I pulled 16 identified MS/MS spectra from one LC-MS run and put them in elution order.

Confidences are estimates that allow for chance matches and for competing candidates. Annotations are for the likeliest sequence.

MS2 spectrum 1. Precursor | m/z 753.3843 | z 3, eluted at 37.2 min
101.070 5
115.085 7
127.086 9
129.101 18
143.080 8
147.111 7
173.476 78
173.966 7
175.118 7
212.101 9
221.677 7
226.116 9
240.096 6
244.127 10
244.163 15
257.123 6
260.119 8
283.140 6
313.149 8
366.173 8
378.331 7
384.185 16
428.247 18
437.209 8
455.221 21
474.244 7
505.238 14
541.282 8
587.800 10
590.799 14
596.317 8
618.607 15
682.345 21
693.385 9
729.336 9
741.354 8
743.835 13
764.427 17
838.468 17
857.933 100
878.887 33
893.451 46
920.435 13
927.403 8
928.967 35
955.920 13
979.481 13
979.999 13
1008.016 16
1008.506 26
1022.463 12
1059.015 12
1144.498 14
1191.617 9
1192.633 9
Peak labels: 857.933 -> y17^2, 893.451 -> y18^2, 928.967 -> y19^2, 455.221 -> b6-H2O, 129.101 -> y1-H2O, 428.247 -> y4, 764.427 -> y8, 1008.016 -> y21^2, 384.185 -> b5-H2O, 244.163 -> y2, 979.481 -> y20^2, 244.127 -> b3, 226.116 -> b3-H2O, 693.385 -> y7, 143.080 -> b2, 147.111 -> y1, 115.085 -> a2, 283.140 -> b4-H2O
Proposed sequence: AATGTAAPASRPTPEDAPPAPSPK
Confidence: strong
Chemical formula: C97H156N28O34; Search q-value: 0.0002

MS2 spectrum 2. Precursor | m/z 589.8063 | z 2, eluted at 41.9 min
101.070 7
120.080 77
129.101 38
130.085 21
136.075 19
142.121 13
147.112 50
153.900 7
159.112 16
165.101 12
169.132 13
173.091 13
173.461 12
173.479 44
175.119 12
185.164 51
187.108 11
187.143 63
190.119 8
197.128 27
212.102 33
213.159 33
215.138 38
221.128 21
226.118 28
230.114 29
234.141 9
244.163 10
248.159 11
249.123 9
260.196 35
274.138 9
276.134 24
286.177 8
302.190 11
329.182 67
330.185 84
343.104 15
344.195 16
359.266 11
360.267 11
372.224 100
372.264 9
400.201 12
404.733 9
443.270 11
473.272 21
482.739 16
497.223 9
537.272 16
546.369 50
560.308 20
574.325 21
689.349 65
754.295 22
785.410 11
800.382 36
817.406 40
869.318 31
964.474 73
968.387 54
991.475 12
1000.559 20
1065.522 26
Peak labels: 372.224 -> y3, 120.080 -> immonium F, 964.474 -> y8, 689.349 -> y6, 187.143 -> a2, 147.112 -> y1, 817.406 -> y7, 129.101 -> y1-H2O, 215.138 -> b2, 800.382 -> y7-NH3, 226.118 -> PQ internal, 197.128 -> b2-H2O, 1065.522 -> y9, 276.134 -> FQ internal, 221.128 -> TF-CO internal, 473.272 -> y4, 574.325 -> y5, 130.085 -> y1-NH3, 482.739 -> y8^2, 344.195 -> b3-H2O, 400.201 -> y7-H2O^2, 249.123 -> TF internal, 101.070 -> immonium Q
Proposed sequence: LTFQDTTPQK
Confidence: very strong
Chemical formula: C52H83N13O18; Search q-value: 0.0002

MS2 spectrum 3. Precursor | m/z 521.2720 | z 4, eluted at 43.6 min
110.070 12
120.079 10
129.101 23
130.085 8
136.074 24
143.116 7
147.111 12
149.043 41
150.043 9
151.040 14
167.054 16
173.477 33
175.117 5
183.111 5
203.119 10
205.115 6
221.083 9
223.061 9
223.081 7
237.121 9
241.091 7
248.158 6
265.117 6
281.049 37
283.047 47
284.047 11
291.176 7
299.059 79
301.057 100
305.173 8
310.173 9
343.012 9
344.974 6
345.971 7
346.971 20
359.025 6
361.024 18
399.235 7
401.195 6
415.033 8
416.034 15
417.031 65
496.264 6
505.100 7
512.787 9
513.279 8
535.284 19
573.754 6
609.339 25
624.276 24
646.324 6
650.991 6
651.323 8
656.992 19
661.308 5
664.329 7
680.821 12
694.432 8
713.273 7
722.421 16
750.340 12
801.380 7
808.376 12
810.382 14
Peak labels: 609.339 -> b5, 136.074 -> immonium Y, 624.276 -> y10^2, 129.101 -> y1-H2O, 535.284 -> y4, 656.992 -> y16^3, 722.421 -> b6, 110.070 -> immonium H, 147.111 -> y1, 680.821 -> y11^2, 310.173 -> y2, 305.173 -> b5^2, 130.085 -> y1-NH3, 694.432 -> a6, 801.380 -> y6, 664.329 -> y5, 401.195 -> y6^2, 646.324 -> y5-H2O, 573.754 -> y9^2
Proposed sequence: LNRPQIITDETHEPQYK
Confidence: very strong
Chemical formula: C91H144N26O30; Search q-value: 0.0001

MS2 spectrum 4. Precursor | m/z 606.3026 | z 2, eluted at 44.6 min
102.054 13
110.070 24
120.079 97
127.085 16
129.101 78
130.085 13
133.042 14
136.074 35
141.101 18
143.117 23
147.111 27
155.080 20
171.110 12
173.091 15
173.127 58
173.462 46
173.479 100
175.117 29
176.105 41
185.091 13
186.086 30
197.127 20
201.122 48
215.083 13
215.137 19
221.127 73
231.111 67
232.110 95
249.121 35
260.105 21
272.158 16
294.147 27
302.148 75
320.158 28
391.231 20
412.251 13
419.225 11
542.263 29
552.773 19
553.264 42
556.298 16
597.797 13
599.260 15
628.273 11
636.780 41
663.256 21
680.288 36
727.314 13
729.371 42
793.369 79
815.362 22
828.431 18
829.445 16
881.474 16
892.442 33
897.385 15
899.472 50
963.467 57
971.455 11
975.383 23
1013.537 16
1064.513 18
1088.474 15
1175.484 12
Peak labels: 120.079 -> immonium F, 793.369 -> y6, 129.101 -> y1-H2O, 302.148 -> b3-H2O, 221.127 -> a2, 231.111 -> b2-H2O, 963.467 -> y8, 899.472 -> y8-CH4SO, 729.371 -> y6-CH4SO, 680.288 -> y5, 249.121 -> b2, 892.442 -> y7, 320.158 -> b3, 147.111 -> y1, 294.147 -> y2, 663.256 -> y5-NH3, 391.231 -> a4, 1064.513 -> y9, 272.158 -> TAV internal, 130.085 -> y1-NH3, 102.054 -> immonium E, 412.251 -> AVIQ internal, 419.225 -> b4
Proposed sequence: FTAVIQEEM[+15.9949]K
Confidence: very strong
Chemical formula: C53H86N12O18S; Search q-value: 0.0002

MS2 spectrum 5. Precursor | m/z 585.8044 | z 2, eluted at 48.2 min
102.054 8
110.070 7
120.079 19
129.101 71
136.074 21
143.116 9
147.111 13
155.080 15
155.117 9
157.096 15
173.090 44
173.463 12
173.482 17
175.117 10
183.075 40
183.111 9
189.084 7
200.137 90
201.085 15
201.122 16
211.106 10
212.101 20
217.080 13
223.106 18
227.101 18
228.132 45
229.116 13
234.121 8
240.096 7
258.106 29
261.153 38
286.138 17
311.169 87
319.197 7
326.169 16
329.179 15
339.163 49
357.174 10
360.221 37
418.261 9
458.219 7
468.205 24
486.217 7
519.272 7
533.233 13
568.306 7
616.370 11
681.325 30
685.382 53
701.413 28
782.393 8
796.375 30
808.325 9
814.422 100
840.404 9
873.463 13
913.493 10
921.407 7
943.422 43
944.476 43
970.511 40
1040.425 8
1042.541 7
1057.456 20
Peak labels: 814.422 -> y8, 129.101 -> y1-H2O, 685.382 -> y7, 339.163 -> b4-H2O, 228.132 -> AGV internal, 173.090 -> a2, 970.511 -> y10, 183.075 -> b2-H2O, 261.153 -> y3, 360.221 -> y4, 258.106 -> b3, 468.205 -> b5-H2O, 286.138 -> GVE internal, 326.169 -> EVP internal, 201.085 -> b2, 329.179 -> a4, 147.111 -> y1, 357.174 -> b4, 913.493 -> y9, 102.054 -> a1, 458.219 -> a5, 486.217 -> b5, 568.306 -> y6-H2O, 240.096 -> b3-H2O
Proposed sequence: EAGVEVPEVGGK
Confidence: very strong
Chemical formula: C50H83N13O19; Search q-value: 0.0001

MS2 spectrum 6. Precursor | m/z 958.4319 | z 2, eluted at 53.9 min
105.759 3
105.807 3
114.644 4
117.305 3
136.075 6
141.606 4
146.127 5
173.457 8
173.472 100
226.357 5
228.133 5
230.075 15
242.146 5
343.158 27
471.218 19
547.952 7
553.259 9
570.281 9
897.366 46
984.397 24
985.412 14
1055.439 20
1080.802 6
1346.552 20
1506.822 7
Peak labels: 897.366 -> y8, 343.158 -> b3, 984.397 -> y9, 1346.552 -> y12, 1055.439 -> y10, 471.218 -> b4, 230.075 -> b2, 570.281 -> b5, 553.259 -> b5-NH3, 136.075 -> immonium Y, 242.146 -> LQ internal, 228.133 -> QV internal
Proposed sequence: NDLQVYQASPGGC[+57.0215]YDTK
Confidence: strong
Chemical formula: C81H122N22O30S; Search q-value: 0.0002

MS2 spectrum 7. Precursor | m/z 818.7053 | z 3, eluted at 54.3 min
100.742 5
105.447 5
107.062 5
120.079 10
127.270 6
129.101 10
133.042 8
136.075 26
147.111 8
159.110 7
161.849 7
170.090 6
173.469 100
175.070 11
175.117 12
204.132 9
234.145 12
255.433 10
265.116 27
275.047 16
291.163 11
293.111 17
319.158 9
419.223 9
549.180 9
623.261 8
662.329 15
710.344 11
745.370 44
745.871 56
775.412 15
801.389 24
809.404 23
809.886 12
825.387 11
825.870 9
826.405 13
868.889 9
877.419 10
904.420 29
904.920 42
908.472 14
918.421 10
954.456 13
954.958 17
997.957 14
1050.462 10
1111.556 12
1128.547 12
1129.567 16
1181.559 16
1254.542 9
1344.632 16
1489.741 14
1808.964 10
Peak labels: 745.871 -> y13^2 M+1, 745.370 -> y13^2, 904.920 -> y16^2 M+1, 904.420 -> y16^2, 136.075 -> immonium Y, 1489.741 -> y13, 234.145 -> y2, 291.163 -> y3, 175.070 -> b2, 825.387 -> y14^2, 129.101 -> y1-H2O, 120.079 -> immonium F, 868.889 -> y15^2, 419.223 -> y4, 147.111 -> y1, 133.042 -> immonium C(cam)
Proposed sequence: SSDGNSVASC[+57.0215]PPQHLSTYFQGSK
Confidence: strong
Chemical formula: C103H156N30O38S; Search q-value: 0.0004

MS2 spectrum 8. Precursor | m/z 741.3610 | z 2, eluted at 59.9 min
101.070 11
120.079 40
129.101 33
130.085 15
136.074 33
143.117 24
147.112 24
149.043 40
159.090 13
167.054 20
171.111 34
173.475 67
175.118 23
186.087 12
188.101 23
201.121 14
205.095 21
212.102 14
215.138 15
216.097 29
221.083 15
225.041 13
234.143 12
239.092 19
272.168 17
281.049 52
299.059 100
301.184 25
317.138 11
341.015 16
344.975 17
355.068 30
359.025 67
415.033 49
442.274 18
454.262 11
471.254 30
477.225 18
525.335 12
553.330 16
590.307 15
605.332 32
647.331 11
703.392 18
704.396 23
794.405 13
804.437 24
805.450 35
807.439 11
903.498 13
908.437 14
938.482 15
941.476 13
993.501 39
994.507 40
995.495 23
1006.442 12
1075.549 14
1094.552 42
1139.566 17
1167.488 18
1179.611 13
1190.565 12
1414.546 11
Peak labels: 120.079 -> immonium F, 129.101 -> y1-H2O, 147.112 -> y1, 804.437 -> y7, 205.095 -> b2, 477.225 -> y4, 703.392 -> y6, 590.307 -> y5, 130.085 -> y1-NH3, 1075.549 -> y10, 903.498 -> y8, 234.143 -> y2, 1190.565 -> y11
Proposed sequence: FGSDGDVTLIENSK
Confidence: strong
Chemical formula: C63H100N16O25; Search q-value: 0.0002
Probable second peptide in the scan: VASQTGMTVYGLPR [z=2] - 171.111 -> b2, 175.118 -> y1, 272.168 -> y2, 442.274 -> y4, 605.332 -> y5, 704.396 -> y6, 805.450 -> y7, 993.501 -> y9, 1094.552 -> y10

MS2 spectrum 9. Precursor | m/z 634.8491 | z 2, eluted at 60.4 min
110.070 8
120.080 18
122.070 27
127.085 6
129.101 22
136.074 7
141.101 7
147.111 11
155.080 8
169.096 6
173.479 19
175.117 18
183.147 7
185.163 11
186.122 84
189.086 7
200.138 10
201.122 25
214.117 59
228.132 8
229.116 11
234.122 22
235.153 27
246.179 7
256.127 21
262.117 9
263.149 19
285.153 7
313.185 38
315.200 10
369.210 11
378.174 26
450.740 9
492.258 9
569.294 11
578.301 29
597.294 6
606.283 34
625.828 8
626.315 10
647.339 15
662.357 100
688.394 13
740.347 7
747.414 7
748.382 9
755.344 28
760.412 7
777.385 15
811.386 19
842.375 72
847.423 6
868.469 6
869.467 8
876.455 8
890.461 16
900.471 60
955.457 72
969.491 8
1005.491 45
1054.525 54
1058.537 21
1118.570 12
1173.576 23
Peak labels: 900.471 -> y8, 578.301 -> y11^2, 1058.537 -> y10, 175.117 -> y1, 688.394 -> y6, 369.210 -> b4, 569.294 -> y11-H2O^2, 492.258 -> y9-H2O^2, 450.740 -> y8^2, 183.147 -> a2
Proposed sequence: LPGTPDSIDVVR
Confidence: strong
Chemical formula: C55H93N15O19; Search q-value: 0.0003

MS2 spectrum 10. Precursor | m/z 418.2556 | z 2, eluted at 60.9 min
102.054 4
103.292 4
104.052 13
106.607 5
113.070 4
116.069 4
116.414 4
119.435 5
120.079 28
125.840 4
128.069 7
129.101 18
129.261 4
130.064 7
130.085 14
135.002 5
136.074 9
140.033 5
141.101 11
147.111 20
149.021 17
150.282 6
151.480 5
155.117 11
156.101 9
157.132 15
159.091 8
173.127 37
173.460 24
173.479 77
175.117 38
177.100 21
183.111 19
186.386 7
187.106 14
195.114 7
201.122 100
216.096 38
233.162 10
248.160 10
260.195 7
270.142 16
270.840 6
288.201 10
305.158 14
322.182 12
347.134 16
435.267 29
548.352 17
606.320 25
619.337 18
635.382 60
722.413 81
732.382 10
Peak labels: 201.122 -> b2, 722.413 -> y6, 635.382 -> y5, 175.117 -> y1, 173.127 -> a2, 435.267 -> y3, 120.079 -> immonium F, 183.111 -> b2-H2O, 548.352 -> y4, 270.142 -> b3-H2O, 305.158 -> y2-NH3, 322.182 -> y2
Proposed sequence: LSSILFR
Confidence: very strong
Chemical formula: C39H66N10O10; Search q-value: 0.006

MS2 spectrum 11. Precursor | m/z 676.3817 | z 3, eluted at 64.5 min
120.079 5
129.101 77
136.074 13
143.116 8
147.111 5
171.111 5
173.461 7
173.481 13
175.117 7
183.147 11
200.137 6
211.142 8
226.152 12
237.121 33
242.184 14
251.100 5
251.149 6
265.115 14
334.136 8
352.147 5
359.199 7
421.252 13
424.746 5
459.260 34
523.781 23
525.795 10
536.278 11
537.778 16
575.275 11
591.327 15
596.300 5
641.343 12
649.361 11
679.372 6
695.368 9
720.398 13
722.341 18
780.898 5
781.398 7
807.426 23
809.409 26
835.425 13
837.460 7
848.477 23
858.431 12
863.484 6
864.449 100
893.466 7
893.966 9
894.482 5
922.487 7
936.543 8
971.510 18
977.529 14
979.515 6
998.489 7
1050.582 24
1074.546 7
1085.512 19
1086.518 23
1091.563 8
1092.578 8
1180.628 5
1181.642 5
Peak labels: 864.449 -> y8, 1050.582 -> b10, 807.426 -> y7, 537.778 -> y10-NH3^2, 242.184 -> b2, 977.529 -> y9, 421.252 -> y3, 720.398 -> y6, 649.361 -> y5, 536.278 -> y4, 525.795 -> b10^2, 893.966 -> y17^2 M+1, 936.543 -> b9, 1074.546 -> y10-NH3, 893.466 -> y17^2, 781.398 -> y15^2 M+1, 175.117 -> y1, 120.079 -> immonium F, 780.898 -> y15^2, 596.300 -> PKPSAD internal
Proposed sequence: IKPKPSADVNIGSALDFVR
Confidence: very strong
Chemical formula: C91H151N25O27; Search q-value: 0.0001
Probable second peptide in the scan: TYSYLFSEPSR [z=2] - 265.115 -> b2, 352.147 -> b3, 359.199 -> y3, 575.275 -> y5, 722.341 -> y6, 835.425 -> y7, 998.489 -> y8, 1085.512 -> y9

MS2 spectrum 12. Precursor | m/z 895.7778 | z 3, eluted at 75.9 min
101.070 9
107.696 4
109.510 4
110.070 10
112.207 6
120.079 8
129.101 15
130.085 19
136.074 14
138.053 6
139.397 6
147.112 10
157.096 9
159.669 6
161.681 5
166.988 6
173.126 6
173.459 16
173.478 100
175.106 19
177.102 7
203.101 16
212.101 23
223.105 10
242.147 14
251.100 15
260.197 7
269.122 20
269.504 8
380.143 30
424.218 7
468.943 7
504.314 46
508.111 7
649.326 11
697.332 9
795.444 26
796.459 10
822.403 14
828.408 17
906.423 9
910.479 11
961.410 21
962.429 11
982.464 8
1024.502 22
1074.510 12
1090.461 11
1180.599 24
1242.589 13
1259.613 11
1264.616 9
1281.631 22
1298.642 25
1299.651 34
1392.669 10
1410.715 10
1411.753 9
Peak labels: 504.314 -> y4, 795.444 -> y7, 1180.599 -> y11, 1024.502 -> y9, 269.122 -> PNG internal, 175.106 -> a2, 130.085 -> y1-NH3, 828.408 -> y23^3, 203.101 -> b2, 129.101 -> y1-H2O, 136.074 -> immonium Y, 1392.669 -> y13-NH3, 147.112 -> y1, 110.070 -> immonium H, 1264.616 -> y12-NH3, 101.070 -> immonium Q, 120.079 -> immonium F, 260.197 -> y2
Proposed sequence: TTPNGYTLDEAIQTGVDNPGHPFIK
Confidence: strong
Chemical formula: C119H181N31O40; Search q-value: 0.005

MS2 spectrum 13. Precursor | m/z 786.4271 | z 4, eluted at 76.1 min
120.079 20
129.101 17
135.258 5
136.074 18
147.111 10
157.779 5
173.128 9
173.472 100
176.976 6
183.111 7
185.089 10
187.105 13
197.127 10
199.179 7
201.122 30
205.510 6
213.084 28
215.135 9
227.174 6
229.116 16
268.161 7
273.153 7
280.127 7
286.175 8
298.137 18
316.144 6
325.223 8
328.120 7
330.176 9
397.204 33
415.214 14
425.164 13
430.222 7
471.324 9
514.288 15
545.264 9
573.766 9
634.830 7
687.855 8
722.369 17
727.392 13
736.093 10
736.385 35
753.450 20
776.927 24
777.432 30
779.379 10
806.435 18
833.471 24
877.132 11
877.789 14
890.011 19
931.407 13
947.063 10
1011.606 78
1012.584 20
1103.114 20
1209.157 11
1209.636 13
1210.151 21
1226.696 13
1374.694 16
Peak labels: 397.204 -> b4-H2O, 201.122 -> a2, 777.432 -> y14^2 M+1, 833.471 -> y15^2, 776.927 -> y14^2, 753.450 -> y7, 1103.114 -> y20^2, 890.011 -> y16^2, 298.137 -> b3-H2O, 806.435 -> y22^3, 129.101 -> y1-H2O, 229.116 -> b2, 415.214 -> b4, 727.392 -> y13^2, 425.164 -> PDPD internal, 1209.157 -> y22^2, 877.132 -> y24^3, 147.111 -> y1, 471.324 -> y4, 286.175 -> VSV internal, 268.161 -> APV internal, 316.144 -> b3, 157.779 -> y4^3
Proposed sequence: EVSVVPDPDPSEIIIVDQTDLKPNAPVKK
Confidence: strong
Chemical formula: C140H232N34O47; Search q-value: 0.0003

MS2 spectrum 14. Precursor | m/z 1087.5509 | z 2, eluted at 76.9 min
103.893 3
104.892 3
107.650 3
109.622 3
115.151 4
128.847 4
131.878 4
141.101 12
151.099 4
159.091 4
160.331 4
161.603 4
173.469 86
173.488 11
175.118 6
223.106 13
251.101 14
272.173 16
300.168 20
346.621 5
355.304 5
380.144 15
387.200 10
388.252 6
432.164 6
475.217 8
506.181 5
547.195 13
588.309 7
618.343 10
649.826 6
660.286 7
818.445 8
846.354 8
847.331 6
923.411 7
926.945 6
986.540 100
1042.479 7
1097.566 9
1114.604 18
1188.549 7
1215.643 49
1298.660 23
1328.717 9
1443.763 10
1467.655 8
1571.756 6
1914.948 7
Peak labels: 986.540 -> y10, 1215.643 -> y12, 300.168 -> b2, 1114.604 -> y11, 272.173 -> a2, 618.343 -> y6, 387.200 -> b3, 1443.763 -> y14, 1097.566 -> y11-NH3, 1328.717 -> y13, 846.354 -> b7, 818.445 -> y8, 1042.479 -> b9-H2O, 1188.549 -> b10, 388.252 -> y4, 159.091 -> immonium W
Proposed sequence: IWSTDQDITQPASLTEAGLK
Confidence: strong
Chemical formula: C95H152N24O34; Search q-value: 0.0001

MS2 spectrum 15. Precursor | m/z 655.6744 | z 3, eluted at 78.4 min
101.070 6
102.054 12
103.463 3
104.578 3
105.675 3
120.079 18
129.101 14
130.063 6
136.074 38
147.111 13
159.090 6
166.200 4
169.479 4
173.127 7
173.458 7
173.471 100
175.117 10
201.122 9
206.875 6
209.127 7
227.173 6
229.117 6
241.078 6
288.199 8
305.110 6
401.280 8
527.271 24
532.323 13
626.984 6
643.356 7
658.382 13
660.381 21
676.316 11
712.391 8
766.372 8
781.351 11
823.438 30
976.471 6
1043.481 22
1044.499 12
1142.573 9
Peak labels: 136.074 -> immonium Y, 823.438 -> y6, 1043.481 -> b9, 660.381 -> y5, 532.323 -> y4, 102.054 -> immonium E, 175.117 -> y1, 1142.573 -> b10, 401.280 -> y3, 712.391 -> b6, 288.199 -> y2, 643.356 -> y5-NH3, 101.070 -> immonium Q
Proposed sequence: KLNNIEESDVYQMLLR
Confidence: very strong
Chemical formula: C85H141N23O28S; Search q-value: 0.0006

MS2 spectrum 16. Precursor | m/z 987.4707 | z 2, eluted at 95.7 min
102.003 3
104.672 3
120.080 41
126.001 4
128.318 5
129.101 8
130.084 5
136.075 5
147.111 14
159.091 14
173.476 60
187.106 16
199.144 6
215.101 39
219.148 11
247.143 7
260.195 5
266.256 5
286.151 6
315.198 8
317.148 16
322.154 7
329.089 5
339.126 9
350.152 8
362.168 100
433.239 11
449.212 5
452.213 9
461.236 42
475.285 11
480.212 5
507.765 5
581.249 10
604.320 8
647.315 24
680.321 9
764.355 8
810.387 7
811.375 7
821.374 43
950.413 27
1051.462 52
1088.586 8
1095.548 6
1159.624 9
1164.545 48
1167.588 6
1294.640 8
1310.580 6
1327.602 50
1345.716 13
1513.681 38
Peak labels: 362.168 -> b3, 1051.462 -> y9, 1327.602 -> y11, 1164.545 -> y10, 821.374 -> y7, 461.236 -> b4, 120.080 -> immonium F, 215.101 -> b2, 1513.681 -> y12, 950.413 -> y8, 647.315 -> b5, 187.106 -> a2, 159.091 -> immonium W, 147.111 -> y1, 219.148 -> VF-CO internal, 475.285 -> y4, 433.239 -> a4, 604.320 -> y5, 764.355 -> y6, 129.101 -> y1-H2O, 810.387 -> b6, 247.143 -> VF internal, 1310.580 -> y11-NH3, 286.151 -> VW internal, 260.195 -> y2, 130.084 -> y1-NH3, 449.212 -> VWY internal, 136.075 -> immonium Y
Proposed sequence: DVFVWYLTEGC[+57.0215]ESQIK
Confidence: very strong
Chemical formula: C90H132N20O28S; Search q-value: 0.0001

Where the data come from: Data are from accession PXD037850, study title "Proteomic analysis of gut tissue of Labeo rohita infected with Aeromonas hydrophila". Species: Labeo rohita. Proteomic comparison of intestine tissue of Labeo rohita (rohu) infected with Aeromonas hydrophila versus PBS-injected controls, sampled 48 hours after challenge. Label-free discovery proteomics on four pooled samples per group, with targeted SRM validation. Conditions of this sample: material: intestine tissue; treatment: vehicle (PBS injection); time: 48 hours post infection. The protease here was trypsin. Setup: Orbitrap Fusion, HCD.